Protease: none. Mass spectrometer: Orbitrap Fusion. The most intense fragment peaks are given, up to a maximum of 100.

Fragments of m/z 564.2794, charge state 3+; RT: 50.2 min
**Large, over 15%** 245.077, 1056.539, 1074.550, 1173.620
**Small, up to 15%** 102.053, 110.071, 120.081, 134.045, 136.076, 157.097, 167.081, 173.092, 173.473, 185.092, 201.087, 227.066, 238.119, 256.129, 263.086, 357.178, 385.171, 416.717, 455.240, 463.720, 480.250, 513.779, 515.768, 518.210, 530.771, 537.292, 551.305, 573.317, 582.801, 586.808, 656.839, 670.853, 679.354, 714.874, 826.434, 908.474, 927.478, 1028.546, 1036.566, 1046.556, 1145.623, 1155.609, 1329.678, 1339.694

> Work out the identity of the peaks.
134.045 is y1 | 263.086 is y2 | 518.210 is y5 | 357.178 is b5 2+ | 826.434 is b6 | 927.478 is b7 | 1074.550 is b8 | 1173.620 is b9 | 679.354 is b11 2+ | 714.874 is b12 2+ | 245.077 is y2-H2O | 455.240 is b7-H2O 2+ | 1056.539 is b8-H2O | 1155.609 is b9-H2O | 1339.694 is b11-H2O | 1046.556 is a8 | 1145.623 is a9 | 157.097 is internal-PS-CO | 167.081 is internal-PS-H2O | 173.092 is internal-AE-CO | 185.092 is internal-PS | 201.087 is internal-AE | 238.119 is internal-PSA-H2O | 256.129 is internal-PSA | 385.171 is internal-PSAE | 110.071 is imm H | 120.081 is imm F | 136.076 is imm Y

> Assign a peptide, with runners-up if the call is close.
HKFHYLTFVPSAED (confident, 99%)

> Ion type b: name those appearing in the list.
b5, b6, b7, b8, b9, b11 and b12.